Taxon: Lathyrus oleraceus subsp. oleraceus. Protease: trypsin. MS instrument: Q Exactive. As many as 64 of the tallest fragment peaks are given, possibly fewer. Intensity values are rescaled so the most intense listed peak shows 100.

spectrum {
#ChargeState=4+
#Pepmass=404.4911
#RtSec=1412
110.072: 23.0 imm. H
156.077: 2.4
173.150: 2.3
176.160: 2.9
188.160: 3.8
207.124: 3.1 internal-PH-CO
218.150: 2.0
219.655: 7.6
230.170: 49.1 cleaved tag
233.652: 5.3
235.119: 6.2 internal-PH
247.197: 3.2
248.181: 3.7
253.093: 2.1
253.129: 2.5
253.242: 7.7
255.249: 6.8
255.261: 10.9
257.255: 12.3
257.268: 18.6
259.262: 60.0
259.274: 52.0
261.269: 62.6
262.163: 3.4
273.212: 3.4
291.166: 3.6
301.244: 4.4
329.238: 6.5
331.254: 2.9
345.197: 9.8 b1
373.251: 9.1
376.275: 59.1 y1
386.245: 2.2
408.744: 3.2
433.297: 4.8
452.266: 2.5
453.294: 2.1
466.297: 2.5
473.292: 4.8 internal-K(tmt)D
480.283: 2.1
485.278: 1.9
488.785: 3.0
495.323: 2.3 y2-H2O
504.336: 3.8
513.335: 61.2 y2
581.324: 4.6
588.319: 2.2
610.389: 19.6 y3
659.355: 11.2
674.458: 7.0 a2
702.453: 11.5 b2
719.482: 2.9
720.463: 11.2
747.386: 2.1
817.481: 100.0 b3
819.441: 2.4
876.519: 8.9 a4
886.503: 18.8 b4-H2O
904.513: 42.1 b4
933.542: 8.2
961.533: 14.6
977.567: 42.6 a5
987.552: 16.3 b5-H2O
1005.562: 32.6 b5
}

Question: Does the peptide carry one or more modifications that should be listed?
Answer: Yes, as follows: a TMT 6/10/11-plex tag on the N-terminus, a TMT 6/10/11-plex tag on K2 and a TMT 6/10/11-plex tag on K8.

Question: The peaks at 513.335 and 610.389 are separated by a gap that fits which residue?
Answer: Observed difference: 97.054. Matching residue: proline (P). Residue mass: 97.053.

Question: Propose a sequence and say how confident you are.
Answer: (tmt)-DK(tmt)DSTPHK(tmt)
Conf.: very high

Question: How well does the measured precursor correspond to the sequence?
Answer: The error is +0.5 ppm, given a calculated m/z of 404.4909.

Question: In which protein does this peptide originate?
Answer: Uncharacterized protein (KIW84_040763, A0A9D5AKI1, Pisum sativum), residues 83 to 90.

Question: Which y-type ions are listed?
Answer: y1, y2 and y3.

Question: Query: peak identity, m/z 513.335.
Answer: Peak at m/z 513.335, assigned y2: the last 2 residues (HK), charge 1+.